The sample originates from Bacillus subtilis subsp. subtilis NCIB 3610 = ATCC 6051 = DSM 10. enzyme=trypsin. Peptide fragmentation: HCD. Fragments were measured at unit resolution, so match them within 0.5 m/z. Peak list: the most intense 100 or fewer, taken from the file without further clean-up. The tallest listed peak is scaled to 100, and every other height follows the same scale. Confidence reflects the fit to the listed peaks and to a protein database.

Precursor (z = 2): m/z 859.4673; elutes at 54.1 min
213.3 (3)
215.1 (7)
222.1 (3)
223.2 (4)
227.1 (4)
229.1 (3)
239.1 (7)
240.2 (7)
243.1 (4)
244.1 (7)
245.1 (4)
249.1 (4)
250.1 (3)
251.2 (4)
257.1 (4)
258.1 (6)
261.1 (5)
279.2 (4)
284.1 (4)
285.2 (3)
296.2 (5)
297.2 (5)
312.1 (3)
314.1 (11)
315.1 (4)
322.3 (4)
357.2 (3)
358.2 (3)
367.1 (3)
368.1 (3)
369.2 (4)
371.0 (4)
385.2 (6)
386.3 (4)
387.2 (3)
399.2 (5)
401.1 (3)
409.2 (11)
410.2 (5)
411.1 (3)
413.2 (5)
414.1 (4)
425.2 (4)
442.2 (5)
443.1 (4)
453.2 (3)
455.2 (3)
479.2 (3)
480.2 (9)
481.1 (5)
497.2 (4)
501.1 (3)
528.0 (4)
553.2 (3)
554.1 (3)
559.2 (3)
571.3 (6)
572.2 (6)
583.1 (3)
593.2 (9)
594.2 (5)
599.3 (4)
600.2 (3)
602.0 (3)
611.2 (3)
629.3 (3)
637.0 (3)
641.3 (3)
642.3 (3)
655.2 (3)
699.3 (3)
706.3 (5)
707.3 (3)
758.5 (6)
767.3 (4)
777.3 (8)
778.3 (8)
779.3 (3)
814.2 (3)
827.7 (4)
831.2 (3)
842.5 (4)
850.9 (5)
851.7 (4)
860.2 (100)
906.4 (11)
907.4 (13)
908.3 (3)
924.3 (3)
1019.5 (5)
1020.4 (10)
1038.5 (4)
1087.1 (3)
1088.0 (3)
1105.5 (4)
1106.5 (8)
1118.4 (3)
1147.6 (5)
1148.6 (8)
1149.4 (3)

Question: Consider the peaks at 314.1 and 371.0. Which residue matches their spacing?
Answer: For a gap of 56.9, the match is glycine (G), with residue mass 57.0.

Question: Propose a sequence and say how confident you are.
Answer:
  GKQGAEQIEAILASFR [99%]

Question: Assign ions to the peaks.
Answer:
409.2  y3
906.4  y8
314.1  b3
593.2  y5
480.2  y4
777.3  y7
571.3  b6
1019.5  y9
1147.6  y10
706.3  y6
442.2  b5
425.2  b5-NH3
371.0  b4
699.3  b7
553.2  b6-H2O

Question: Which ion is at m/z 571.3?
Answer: m/z 571.3 = b6; the first 6 residues (GKQGAE), charge 1+.